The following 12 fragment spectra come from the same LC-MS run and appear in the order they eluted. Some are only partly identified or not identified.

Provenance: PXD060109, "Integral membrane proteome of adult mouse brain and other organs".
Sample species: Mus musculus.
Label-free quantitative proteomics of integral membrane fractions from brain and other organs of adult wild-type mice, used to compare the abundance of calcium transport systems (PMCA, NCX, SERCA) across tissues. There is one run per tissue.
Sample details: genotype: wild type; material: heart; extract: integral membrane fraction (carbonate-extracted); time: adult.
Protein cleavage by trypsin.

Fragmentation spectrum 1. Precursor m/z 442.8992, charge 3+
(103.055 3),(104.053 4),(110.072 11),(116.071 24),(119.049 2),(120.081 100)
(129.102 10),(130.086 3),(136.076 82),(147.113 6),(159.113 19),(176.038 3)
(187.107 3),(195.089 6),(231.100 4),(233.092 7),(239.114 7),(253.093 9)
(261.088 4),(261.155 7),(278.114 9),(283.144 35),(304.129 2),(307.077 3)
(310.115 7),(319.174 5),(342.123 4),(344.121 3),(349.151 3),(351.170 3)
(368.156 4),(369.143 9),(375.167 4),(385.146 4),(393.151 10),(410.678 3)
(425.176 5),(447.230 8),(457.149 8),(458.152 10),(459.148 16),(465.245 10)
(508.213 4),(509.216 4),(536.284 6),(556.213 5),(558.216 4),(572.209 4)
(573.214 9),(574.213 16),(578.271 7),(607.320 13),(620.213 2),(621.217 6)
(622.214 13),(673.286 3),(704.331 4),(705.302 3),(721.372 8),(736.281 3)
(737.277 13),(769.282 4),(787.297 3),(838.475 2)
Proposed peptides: none found
Measured neutral mass: 1325.676 Da

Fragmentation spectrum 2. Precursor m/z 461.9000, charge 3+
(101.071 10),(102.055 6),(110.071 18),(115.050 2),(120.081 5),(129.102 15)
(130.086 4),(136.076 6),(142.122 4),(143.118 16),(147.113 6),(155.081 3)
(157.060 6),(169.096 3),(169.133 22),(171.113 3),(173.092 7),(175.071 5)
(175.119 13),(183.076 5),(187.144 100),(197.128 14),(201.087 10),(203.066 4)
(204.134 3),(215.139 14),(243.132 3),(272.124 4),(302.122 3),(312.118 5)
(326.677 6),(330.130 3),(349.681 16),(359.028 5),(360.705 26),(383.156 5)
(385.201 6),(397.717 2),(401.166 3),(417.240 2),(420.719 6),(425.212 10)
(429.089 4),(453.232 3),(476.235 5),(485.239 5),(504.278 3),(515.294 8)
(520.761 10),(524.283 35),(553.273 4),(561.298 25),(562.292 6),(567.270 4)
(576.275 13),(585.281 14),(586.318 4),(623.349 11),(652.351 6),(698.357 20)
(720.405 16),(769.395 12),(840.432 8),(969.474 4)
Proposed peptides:
  TIEAEAAHGT[+27.9949]VTR (tentative)
  TIEAEAAHGTVT[+27.9949]R (tentative)
Measured neutral mass: 1382.678 Da
Peaks accounted for under the best match: 102.055 Imm-E, 110.071 Imm-H, 173.092 internal EA-CO, 175.119 y1+, 183.076 internal EA-H2O, 187.144 a2+, 197.128 b2-H2O+, 201.087 internal EA, 215.139 b2+, 243.132 internal IE, 272.124 internal AEA, 312.118 internal EAE-H2O, 330.130 internal EAE, 349.681 y6++, 385.201 y7++, 401.166 internal EAEA, 420.719 y8++, 476.235 y9-H2O++, 485.239 y9++, 504.278 y4+, 520.761 y10++, 561.298 y5+, 576.275 y11-H2O++, 585.281 y11++, 698.357 y6+, 769.395 y7+, 840.432 y8+, 969.474 y9+

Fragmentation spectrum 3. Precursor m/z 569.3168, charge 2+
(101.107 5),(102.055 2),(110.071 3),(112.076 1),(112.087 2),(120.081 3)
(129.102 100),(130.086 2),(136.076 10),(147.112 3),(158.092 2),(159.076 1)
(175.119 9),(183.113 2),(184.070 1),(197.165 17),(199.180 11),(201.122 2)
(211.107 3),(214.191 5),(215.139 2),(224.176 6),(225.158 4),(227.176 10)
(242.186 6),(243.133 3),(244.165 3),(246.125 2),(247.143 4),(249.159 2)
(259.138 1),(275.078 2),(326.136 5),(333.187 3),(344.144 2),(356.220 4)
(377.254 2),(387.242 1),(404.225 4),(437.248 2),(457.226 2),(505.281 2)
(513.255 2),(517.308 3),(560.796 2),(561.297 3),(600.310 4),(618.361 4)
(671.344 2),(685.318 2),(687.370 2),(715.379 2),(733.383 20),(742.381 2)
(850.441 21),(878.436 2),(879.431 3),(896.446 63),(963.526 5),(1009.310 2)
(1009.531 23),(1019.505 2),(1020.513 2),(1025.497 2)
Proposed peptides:
  KIYS[+27.9949]TLAGTR (good)
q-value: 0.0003 | Measured neutral mass: 1136.619 Da | Residues the ladder does not order: G8-T9
Peaks accounted for: 101.107 a1+, 112.087 Imm-R-NH3, 136.076 Imm-Y, 158.092 y1-NH3+, 159.076 internal GT, 175.119 y1+, 214.191 a2+, 215.139 internal TL, 224.176 b2-H2O+, 225.158 b2-NH3+, 242.186 b2+, 259.138 y2-NH3+, 333.187 y3+, 377.254 a3+, 387.242 b3-H2O+, 404.225 y4+, 517.308 y5+, 560.796 parent-NH3++, 561.297 parent-NH3++ isotope, 618.361 y6+, 715.379 y7-H2O+, 733.383 y7+, 878.436 y8-H2O+, 896.446 y8+, 1009.531 y9+

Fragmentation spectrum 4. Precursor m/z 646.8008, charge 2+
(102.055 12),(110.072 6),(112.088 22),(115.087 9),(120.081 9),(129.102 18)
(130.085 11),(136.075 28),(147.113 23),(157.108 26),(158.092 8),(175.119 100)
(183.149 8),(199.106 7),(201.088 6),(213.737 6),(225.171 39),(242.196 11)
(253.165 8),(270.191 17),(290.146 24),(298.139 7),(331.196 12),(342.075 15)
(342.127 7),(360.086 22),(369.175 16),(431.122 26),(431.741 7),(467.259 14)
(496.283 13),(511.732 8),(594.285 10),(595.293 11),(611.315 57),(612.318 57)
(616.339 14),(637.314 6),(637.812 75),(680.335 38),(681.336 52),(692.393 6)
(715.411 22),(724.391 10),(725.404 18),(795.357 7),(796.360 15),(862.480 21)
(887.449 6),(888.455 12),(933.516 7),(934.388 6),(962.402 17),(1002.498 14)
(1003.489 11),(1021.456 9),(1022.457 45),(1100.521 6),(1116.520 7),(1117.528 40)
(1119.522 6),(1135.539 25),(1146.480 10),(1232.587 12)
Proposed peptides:
  C[+39.9949]SEAFVREPSK (tentative)
Measured neutral mass: 1291.587 Da
Peaks accounted for: 102.055 Imm-E, 112.088 Imm-R-NH3, 120.081 Imm-F, 129.102 y1-H2O+, 130.085 y1-NH3+, 147.113 y1+, 331.196 y3+, 342.075 b3-H2O+, 360.086 b3+, 431.122 b4+, 431.741 y7++, 467.259 y8++, 616.339 y5+, 715.411 y6+, 862.480 y7+, 933.516 y8+, 962.402 b8+, 1146.480 b10+

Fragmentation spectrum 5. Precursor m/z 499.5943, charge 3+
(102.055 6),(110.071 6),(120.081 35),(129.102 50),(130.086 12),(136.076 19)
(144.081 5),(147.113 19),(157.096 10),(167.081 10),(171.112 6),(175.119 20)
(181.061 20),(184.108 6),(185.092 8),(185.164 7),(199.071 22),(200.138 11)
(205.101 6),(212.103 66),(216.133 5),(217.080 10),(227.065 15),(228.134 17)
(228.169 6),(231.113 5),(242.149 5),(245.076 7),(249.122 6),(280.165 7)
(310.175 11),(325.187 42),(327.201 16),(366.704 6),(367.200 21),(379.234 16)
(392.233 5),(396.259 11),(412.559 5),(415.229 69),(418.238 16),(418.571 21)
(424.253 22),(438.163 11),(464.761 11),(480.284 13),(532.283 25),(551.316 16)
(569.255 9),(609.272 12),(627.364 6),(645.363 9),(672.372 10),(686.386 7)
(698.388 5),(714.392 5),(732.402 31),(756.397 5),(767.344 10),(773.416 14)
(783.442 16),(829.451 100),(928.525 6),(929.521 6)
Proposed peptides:
  EDPNLVPSIS[+27.9949]NKR (fair)
  EDPNLVPSISNK[+27.9949]R (speculative)
Measured neutral mass: 1495.761 Da
Peaks accounted for under the best match: 102.055 a1+, 175.119 y1+, 217.080 a2+, 227.065 b2-H2O+, 245.076 b2+, 325.187 internal PNL, 327.201 internal NLV, 366.704 y6++, 415.229 y7++, 418.238 y11+++, 418.571 y11+++ isotope, 424.253 internal PNLV, 438.163 b4-H2O+, 464.761 y8++, 532.283 y4+, 569.255 b5+, 627.364 y5-H2O+, 645.363 y5+, 714.392 y6-H2O+, 732.402 y6+, 829.451 y7+, 928.525 y8+, 929.521 y8+ isotope

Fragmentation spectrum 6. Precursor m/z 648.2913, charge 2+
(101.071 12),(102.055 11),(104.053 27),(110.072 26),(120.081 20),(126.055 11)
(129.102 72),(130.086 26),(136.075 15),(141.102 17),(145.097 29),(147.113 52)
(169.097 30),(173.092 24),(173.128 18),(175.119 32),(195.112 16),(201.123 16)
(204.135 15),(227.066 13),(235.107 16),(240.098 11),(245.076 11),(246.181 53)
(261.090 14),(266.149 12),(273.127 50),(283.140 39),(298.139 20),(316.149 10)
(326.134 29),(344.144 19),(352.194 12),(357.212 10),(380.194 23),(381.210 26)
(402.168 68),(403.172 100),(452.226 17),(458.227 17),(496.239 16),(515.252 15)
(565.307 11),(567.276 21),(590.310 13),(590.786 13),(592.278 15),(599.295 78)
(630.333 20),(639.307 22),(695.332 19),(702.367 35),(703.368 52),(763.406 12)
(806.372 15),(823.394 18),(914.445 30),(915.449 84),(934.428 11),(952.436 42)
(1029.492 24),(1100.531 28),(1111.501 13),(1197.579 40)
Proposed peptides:
  ES[+27.9949]VEQQADSFK (fair)
  [+27.9949]-ESVEQQADSFK (speculative)
Measured neutral mass: 1294.568 Da
Peaks accounted for under the best match: 101.071 Imm-Q, 102.055 a1+, 120.081 Imm-F, 129.102 y1-H2O+, 130.086 y1-NH3+, 147.113 y1+, 227.066 b2-H2O+, 245.076 b2+, 316.149 a3+, 326.134 b3-H2O+, 344.144 b3+, 381.210 y3+, 496.239 y4+, 567.276 y5+, 695.332 y6+, 806.372 y7-NH3+, 823.394 y7+, 934.428 y8-H2O+, 952.436 y8+

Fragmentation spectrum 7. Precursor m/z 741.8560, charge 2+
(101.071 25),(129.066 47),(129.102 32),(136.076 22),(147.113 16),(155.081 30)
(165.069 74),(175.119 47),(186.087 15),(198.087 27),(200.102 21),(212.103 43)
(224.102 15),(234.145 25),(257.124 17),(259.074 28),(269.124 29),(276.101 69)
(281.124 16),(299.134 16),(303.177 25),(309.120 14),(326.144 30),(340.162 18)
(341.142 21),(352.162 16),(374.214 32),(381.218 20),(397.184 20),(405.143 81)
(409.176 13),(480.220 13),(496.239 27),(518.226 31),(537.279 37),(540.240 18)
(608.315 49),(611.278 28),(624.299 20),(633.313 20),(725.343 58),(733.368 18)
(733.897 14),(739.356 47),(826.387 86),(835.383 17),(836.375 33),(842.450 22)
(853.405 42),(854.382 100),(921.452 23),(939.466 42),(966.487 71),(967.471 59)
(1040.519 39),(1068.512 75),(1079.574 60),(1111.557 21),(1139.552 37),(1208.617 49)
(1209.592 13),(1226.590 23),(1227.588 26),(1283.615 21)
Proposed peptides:
  AGAGSATLS[+27.9949]MAYAGAR (fair)
  AGAGSAT[+27.9949]LSMAYAGAR (speculative)
Measured neutral mass: 1481.697 Da
Peaks accounted for under the best match: 101.071 a2+, 129.066 b2+, 136.076 Imm-Y, 175.119 y1+, 186.087 internal GAG, 200.102 b3+, 257.124 b4+, 303.177 y3+, 326.144 b5-H2O+, 374.214 y4+, 397.184 b6-H2O+, 537.279 y5+, 608.315 y6+, 739.356 y7+, 836.375 y8-H2O+, 854.382 y8+, 967.471 y9+, 1068.512 y10+, 1139.552 y11+, 1226.590 y12+, 1227.588 y12+ isotope, 1283.615 y13+

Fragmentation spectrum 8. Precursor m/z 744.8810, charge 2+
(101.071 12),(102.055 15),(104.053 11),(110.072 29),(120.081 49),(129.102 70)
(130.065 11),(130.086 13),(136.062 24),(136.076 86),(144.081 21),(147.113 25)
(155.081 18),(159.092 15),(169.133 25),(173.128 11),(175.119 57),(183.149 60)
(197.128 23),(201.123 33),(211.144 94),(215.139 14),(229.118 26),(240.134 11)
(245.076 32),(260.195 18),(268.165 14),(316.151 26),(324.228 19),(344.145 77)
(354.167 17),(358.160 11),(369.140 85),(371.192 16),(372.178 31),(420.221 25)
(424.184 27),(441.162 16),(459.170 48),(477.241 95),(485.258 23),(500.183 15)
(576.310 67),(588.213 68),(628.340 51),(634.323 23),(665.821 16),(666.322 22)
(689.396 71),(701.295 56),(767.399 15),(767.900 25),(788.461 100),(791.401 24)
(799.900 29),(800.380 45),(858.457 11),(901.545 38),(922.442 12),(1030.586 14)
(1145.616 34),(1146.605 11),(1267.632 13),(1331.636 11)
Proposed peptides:
  [+27.9949]-SDIDEIVLVGGSTR (good)
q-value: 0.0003 | Measured neutral mass: 1487.747 Da | Residues the ladder does not order: S1-I3, G11-T13
Peaks accounted for: 102.055 Imm-E, 175.119 y1+, 316.151 a3+, 344.145 b3+, 358.160 internal IDE, 420.221 y4+, 441.162 b4-H2O+, 459.170 b4+, 477.241 y5+, 576.310 y6+, 588.213 b5+, 689.396 y7+, 701.295 b6+, 788.461 y8+, 901.545 y9+, 1030.586 y10+, 1145.616 y11+

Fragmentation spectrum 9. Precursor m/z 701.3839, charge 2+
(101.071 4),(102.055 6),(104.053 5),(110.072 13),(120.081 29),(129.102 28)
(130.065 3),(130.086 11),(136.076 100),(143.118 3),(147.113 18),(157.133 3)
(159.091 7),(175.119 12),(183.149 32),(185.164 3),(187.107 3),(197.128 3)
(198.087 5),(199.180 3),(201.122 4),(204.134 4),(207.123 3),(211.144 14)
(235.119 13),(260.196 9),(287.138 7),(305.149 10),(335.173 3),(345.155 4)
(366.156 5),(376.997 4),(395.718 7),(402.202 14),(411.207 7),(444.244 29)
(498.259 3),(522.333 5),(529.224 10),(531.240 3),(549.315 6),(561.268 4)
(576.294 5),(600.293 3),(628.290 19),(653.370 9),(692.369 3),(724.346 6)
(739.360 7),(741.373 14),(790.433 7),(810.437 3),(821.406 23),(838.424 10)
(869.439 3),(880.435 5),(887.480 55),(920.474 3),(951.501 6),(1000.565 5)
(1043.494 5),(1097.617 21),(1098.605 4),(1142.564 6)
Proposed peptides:
  [+27.9949]-IYPLPHMYVIK (fair)
Measured neutral mass: 1400.753 Da
Peaks accounted for: 104.053 Imm-M, 110.072 Imm-H, 129.102 y1-H2O+, 130.086 y1-NH3+, 136.076 Imm-Y, 147.113 y1+, 183.149 internal PL-CO, 207.123 internal PH-CO, 211.144 internal PL, 235.119 internal PH, 260.196 y2+, 287.138 b2-H2O+, 305.149 b2+, 395.718 y6++, 402.202 b3+, 444.244 y7++, 522.333 y4+, 529.224 internal PHMY, 531.240 internal HMYV, 549.315 y9++, 576.294 internal PLPHM, 628.290 internal PHMYV, 653.370 y5+, 739.360 internal PLPHMY, 741.373 internal PHMYVI, 790.433 y6+, 880.435 b7+, 887.480 y7+, 1000.565 y8+, 1043.494 b8+, 1097.617 y9+, 1142.564 b9+

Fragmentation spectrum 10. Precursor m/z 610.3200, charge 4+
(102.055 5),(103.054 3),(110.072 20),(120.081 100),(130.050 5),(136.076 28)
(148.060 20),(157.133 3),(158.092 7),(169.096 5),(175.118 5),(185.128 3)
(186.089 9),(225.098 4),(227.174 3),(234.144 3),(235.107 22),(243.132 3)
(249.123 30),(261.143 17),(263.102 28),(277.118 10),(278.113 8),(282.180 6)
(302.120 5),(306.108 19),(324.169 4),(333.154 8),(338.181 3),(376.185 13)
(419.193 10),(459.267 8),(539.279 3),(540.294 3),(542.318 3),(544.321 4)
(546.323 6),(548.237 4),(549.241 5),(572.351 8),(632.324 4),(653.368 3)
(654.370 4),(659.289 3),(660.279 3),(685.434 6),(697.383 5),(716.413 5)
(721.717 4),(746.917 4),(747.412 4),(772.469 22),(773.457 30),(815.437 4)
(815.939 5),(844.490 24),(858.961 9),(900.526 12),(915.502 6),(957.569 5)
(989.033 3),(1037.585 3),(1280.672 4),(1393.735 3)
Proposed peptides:
  FENAFLSHVIS[+27.9949]QHQSLLGNIR (good)
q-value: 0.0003 | Measured neutral mass: 2437.251 Da | Residues the ladder does not order: F1-E2, N3-A4, S11-Q12, G18-I20
Peaks accounted for: 102.055 Imm-E, 110.072 Imm-H, 120.081 Imm-F, 158.092 y1-NH3+, 175.118 y1+, 186.089 internal NA, 225.098 internal SH, 227.174 internal LL, 249.123 a2+, 277.118 b2+, 324.169 internal SHV, 333.154 internal NAF, 338.181 internal LSH, 459.267 y4+, 572.351 y5+, 632.324 y11-NH3++, 685.434 y6+, 697.383 y12++, 746.917 y13++, 747.412 y13++ isotope, 772.469 y7+, 815.437 y14++, 815.939 y14++ isotope, 858.961 y15++, 900.526 y8+, 915.502 y16++, 989.033 y17++, 1037.585 y9+, 1280.672 y11+

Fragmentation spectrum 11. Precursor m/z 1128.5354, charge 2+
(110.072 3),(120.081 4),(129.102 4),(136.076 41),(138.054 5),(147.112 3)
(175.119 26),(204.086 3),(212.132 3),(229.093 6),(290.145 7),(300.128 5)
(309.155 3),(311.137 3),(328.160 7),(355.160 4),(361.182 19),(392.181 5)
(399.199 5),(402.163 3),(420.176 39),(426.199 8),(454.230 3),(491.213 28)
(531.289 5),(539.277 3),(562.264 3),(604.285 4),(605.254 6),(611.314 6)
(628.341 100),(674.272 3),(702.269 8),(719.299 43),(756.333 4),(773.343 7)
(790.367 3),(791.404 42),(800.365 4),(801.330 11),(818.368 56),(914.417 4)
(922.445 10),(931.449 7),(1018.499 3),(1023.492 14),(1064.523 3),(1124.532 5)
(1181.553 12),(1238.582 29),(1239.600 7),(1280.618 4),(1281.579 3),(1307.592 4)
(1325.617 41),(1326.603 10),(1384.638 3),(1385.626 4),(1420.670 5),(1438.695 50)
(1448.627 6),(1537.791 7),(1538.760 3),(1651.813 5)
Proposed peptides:
  [+27.9949]-DLYANNVLSGGTTMYPGIADR (fair)
Measured neutral mass: 2255.056 Da
Peaks accounted for: 136.076 Imm-Y, 175.119 y1+, 229.093 internal NN, 290.145 y2+, 300.128 internal ANN, 328.160 internal NNV, 361.182 y3+, 392.181 a3+, 399.199 internal ANNV, 402.163 b3-H2O+, 420.176 b3+, 454.230 internal PGIAD, 491.213 b4+, 531.289 y5+, 605.254 b5+, 611.314 y6-NH3+, 628.341 y6+, 702.269 b6-NH3+, 719.299 b6+, 790.367 a7+, 791.404 y7+, 818.368 b7+, 914.417 b8-NH3+, 922.445 y8+, 931.449 b8+, 1023.492 y9+, 1124.532 y10+, 1181.553 y11+, 1238.582 y12+, 1307.592 y13-H2O+, 1325.617 y13+, 1438.695 y14+, 1448.627 b14-NH3+, 1651.813 y16+

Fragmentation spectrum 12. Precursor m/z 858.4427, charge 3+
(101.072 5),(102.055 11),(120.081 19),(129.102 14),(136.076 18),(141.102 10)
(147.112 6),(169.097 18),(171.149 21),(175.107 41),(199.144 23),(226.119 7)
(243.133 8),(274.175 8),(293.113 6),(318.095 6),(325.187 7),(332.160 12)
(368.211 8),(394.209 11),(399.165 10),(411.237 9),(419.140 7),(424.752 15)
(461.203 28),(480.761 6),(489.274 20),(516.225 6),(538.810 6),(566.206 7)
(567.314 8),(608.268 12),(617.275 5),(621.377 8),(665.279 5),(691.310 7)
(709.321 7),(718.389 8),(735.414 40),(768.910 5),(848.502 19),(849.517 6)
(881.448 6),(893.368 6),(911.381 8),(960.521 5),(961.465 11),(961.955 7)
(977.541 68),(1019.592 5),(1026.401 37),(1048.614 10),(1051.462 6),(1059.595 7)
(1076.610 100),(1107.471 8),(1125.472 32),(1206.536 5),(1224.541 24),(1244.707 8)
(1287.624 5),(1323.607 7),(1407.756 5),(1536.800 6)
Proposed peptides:
  [+57.0215]-KGPAPLNLEVPAYEFTSDDVVVVG (speculative)
  K[+57.0215]GPAPLNLEVPAYEFTSDDVVVVG (speculative)
Measured neutral mass: 2572.306 Da
Peaks accounted for under the best match: 102.055 Imm-E, 120.081 Imm-F, 136.076 Imm-Y, 141.102 internal PA-CO, 169.097 internal PA, 171.149 internal VV-CO, 175.107 y2+, 199.144 internal VV, 226.119 b2-NH3+, 243.133 internal LE, 274.175 y3+, 293.113 internal YE, 318.095 internal SDD, 325.187 internal PLN, 332.160 internal PAY, 368.211 b7++, 394.209 b4-NH3+, 411.237 b4+, 419.140 internal TSDD, 424.752 b8++, 461.203 internal PAYE, 480.761 b9-NH3++, 489.274 b9++, 538.810 b10++, 567.314 internal PLNLE, 608.268 internal PAYEF, 621.377 b6+, 709.321 internal PAYEFT, 718.389 b7-NH3+, 735.414 b7+, 768.910 b14++, 848.502 b8+, 960.521 b9-NH3+, 977.541 b9+, 1048.614 a10+, 1059.595 b10-NH3+, 1076.610 b10+, 1244.707 b12+, 1407.756 b13+, 1536.800 b14+